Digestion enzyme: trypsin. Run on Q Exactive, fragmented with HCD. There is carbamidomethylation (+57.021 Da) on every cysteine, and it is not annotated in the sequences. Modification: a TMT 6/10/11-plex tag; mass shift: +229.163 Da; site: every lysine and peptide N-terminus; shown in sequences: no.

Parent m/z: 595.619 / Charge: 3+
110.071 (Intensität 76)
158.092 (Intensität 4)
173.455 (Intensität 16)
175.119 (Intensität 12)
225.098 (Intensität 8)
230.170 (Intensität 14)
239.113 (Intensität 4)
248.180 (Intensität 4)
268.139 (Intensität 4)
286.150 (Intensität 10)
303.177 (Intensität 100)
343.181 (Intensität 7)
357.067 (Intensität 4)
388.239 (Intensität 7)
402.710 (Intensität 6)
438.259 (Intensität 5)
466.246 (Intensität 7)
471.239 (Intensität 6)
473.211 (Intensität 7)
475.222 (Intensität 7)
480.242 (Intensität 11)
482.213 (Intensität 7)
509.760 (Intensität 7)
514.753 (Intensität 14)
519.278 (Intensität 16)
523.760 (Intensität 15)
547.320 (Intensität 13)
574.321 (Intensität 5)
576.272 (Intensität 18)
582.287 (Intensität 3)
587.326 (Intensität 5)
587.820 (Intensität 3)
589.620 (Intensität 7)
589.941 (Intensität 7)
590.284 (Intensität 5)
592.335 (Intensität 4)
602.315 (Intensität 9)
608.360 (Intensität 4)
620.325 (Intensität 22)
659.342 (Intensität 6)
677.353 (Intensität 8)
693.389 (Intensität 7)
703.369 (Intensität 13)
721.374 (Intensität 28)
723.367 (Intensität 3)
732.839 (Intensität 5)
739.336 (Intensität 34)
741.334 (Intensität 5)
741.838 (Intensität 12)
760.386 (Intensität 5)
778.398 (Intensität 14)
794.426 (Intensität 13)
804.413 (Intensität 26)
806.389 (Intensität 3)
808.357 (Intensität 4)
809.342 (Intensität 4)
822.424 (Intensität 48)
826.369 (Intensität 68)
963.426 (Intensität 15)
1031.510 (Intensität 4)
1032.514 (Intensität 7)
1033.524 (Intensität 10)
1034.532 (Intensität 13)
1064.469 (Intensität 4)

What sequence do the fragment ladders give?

The precursor has m/z 595.619 and charge 3+, which gives a neutral mass of 1783.835 Da.

y-ion ladder, read starting at the C-terminus, from H2O plus a proton (19.018):
y1 175.119: +156.101 = R
y2 303.177: +128.058 = Q
y4 475.222: +172.045 = perhaps D + G (order unknown)
y5 576.272: +101.050 = T
y6 739.336: +163.064 = Y
y7 826.369: +87.033 = S
y8 963.426: +137.057 = H
y9 1064.469: +101.043 = T
From the end of the y ladder to the whole peptide (MH+): 720.37 = an unread stretch

For the b series, read from the N-terminus and start from a proton (1.007):
b2 388.239: +387.232 = perhaps A + S, or G + T, after taking off the terminal +229.16 (order unknown)
b3 519.278: +131.039 = M
b4 620.325: +101.047 = T
b5 721.374: +101.049 = T
b6 822.424: +101.050 = T

These steps get as far as <387.232>MTTTHSYT<172.045>QR, leaving the gaps open.

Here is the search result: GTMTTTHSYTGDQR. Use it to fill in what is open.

Gap 387.232 -> [TMT6plex]-GT (387.232)
Gap 172.045 -> GD (172.048)
The peptide's calculated mass is 1783.836 Da.

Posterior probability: 0.99
Annotation:
* 110.071 = immonium H
* 158.092 = y1-17
* 175.119 = y1
* 225.098 = int(HS)
* 230.170 = tag ion
* 239.113 = int(TH)
* 286.150 = y2-17
* 303.177 = y2
* 388.239 = b2
* 471.239 = b7-18^2
* 473.211 = y8-18^2
* 475.222 = y4
* 480.242 = b7^2
* 482.213 = y8^2
* 514.753 = b8-18^2
* 519.278 = b3
* 523.760 = b8^2
* 576.272 = y5
* 589.620 = parent-18^3
* 589.941 = parent-17^3
* 592.335 = a4
* 602.315 = b4-18
* 620.325 = b4
* 703.369 = b5-18
* 721.374 = b5
* 732.839 = b12-18^2
* 739.336 = y6
* 741.838 = b12^2
* 794.426 = a6
* 804.413 = b6-18
* 808.357 = y7-18
* 809.342 = y7-17
* 822.424 = b6
* 826.369 = y7
* 963.426 = y8
* 1064.469 = y9